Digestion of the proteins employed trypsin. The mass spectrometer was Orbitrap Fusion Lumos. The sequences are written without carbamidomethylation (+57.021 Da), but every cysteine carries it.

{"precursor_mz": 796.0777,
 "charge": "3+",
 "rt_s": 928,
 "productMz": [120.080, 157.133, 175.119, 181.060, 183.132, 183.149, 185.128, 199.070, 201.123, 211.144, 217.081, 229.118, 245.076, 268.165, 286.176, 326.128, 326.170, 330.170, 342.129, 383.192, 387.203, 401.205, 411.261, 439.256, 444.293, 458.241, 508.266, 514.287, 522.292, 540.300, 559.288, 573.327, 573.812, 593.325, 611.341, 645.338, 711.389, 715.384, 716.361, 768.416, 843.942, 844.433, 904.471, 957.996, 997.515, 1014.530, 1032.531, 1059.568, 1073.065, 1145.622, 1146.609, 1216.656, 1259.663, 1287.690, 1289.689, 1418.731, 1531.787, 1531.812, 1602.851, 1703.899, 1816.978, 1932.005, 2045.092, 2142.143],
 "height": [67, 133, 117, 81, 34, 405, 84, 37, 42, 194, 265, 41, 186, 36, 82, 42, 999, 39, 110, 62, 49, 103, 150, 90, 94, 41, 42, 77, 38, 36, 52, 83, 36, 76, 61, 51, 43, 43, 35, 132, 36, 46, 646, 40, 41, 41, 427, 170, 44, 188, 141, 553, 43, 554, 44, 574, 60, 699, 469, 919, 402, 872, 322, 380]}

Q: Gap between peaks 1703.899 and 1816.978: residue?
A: Between the peaks lies a gap of 113.079, matching leucine or isoleucine (L/I), for which the residue mass is 113.084.

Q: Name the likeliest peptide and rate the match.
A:
  DEPLDITALMAAIQHGHEAVVR, near certain

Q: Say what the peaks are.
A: 157.133 [int(AL-CO)] | 175.119 [y1] | 183.149 [int(PL-CO)] | 185.128 [int(AL)] | 201.123 [int(LD-CO)] | 211.144 [int(PL)] | 217.081 [a2] | 229.118 [int(LD)] | 245.076 [b2] | 268.165 [int(ITA-H2O)] | 286.176 [int(ITA)] | 326.170 [int(PLD)] | 342.129 [b3] | 387.203 [int(ALMA)] | 401.205 [int(DITA)] | 439.256 [int(PLDI)] | 444.293 [y4] | 540.300 [int(PLDIT)] | 611.341 [int(PLDITA)] | 843.942 [y16-NH3++] | 904.471 [y8] | 957.996 [y18-NH3++] | 1014.530 [y9-H2O] | 1032.531 [y9] | 1145.622 [y10] | 1216.656 [y11] | 1287.690 [y12] | 1418.731 [y13] | 1531.812 [y14] | 1602.851 [y15] | 1703.899 [y16] | 1816.978 [y17] | 1932.005 [y18] | 2045.092 [y19] | 2142.143 [y20]

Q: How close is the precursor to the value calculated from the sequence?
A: A theoretical m/z of 796.0776 puts the error at +0.1 ppm.